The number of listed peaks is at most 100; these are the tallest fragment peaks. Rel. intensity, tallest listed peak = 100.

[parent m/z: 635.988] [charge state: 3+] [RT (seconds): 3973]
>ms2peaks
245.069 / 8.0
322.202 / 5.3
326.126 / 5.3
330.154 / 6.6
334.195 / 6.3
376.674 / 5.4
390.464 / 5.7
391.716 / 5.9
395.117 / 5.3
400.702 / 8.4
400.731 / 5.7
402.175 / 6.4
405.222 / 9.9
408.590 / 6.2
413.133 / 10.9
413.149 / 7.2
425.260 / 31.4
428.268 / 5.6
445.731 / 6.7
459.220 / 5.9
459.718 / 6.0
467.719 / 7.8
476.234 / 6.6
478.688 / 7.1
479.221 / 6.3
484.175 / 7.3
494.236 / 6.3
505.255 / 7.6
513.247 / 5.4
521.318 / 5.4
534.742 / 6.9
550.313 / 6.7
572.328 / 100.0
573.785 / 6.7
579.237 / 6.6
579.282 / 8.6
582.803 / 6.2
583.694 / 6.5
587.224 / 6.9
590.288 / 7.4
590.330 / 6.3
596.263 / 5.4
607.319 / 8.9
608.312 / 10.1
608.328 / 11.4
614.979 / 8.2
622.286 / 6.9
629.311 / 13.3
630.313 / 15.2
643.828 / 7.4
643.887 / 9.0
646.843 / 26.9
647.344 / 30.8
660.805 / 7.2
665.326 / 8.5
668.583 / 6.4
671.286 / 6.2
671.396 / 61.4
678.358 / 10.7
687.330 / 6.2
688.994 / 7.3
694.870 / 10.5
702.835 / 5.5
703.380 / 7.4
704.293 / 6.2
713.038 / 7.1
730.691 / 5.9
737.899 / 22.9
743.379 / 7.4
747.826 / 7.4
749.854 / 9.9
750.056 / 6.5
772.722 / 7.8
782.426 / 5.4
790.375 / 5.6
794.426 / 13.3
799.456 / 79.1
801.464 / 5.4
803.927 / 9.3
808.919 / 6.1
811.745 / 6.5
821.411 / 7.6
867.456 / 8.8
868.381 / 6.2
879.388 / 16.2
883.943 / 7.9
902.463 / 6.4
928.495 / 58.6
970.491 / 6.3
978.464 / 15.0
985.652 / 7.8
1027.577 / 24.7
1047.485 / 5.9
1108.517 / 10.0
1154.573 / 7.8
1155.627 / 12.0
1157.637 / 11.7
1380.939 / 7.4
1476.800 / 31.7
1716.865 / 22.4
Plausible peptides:
* DGQEAIHQVEQVFIHR (prob. 99%)
Intensity explained: 51%; Bond coverage: 11 of 15; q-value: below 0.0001
Fragment annotation: 425.26 [y3] | 572.33 [y4] | 671.40 [y5] | 799.46 [y6] | 928.50 [y7] | 1027.58 [y8] | 1155.63 [y9] | 646.84 [y10++] | 703.38 [y11++] | 1476.80 [y12] | 867.46 [y14++] | 879.39 [b8] | 978.46 [b9] | 782.43 [y6-NH3] | 391.72 [y6-NH3++] | 694.87 [y11-NH3++] | 794.43 [y13-H2O++] | 1716.87 [y14-NH3] | 413.13 [b4-NH3] | 596.26 [b6-H2O] | 630.31 [precursor-NH3+++] | 494.24 [int(HQVE)] | 647.34 [y10++ isotope]

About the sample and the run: Digestion of the proteins employed trypsin. Mass spectrometer used: timsTOF Pro.